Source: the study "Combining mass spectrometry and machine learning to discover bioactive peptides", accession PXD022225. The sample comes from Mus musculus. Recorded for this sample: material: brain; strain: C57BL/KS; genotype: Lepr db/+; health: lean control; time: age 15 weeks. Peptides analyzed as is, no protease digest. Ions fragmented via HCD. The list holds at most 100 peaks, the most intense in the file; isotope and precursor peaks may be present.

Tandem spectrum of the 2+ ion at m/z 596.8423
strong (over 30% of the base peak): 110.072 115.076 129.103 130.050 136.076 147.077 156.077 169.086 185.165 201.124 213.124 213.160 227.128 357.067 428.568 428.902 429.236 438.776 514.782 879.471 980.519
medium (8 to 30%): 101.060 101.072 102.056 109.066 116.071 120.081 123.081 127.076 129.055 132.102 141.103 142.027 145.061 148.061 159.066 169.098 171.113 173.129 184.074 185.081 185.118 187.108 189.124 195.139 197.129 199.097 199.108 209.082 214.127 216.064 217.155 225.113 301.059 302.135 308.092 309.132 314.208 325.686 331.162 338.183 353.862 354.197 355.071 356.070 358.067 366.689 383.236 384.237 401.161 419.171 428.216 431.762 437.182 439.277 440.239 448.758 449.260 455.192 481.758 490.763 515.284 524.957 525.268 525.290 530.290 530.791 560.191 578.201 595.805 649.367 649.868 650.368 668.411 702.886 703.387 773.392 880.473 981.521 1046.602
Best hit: IVTPRTPPPSQ (confidence 99%)
Error: +7.4 ppm | Matched intensity: 26% | From protein: Myelin basic protein (Mbp, P04370) | Protein positions: 224-234 | Protein's organism: Mus musculus | Measured neutral mass: 1191.670 Da | Residues whose order the peaks leave open: I1-V2, P4-T6, P9-S10
Interpreted peaks: 101.072 [Imm-Q] | 130.050 [y1-NH3] | 147.077 [y1] | 185.165 [a2] | 213.160 [b2] | 314.208 [b3] | 331.162 [y3] | 383.236 [b7++] | 428.216 [y4] | 431.762 [b8++] | 440.239 [y8++] | 481.758 [y9-H2O++] | 490.763 [y9++] | 525.268 [y5] | 668.411 [b6] | 879.471 [y8] | 880.473 [y8 isotope] | 980.519 [y9] | 981.521 [y9 isotope] | 1046.602 [b10]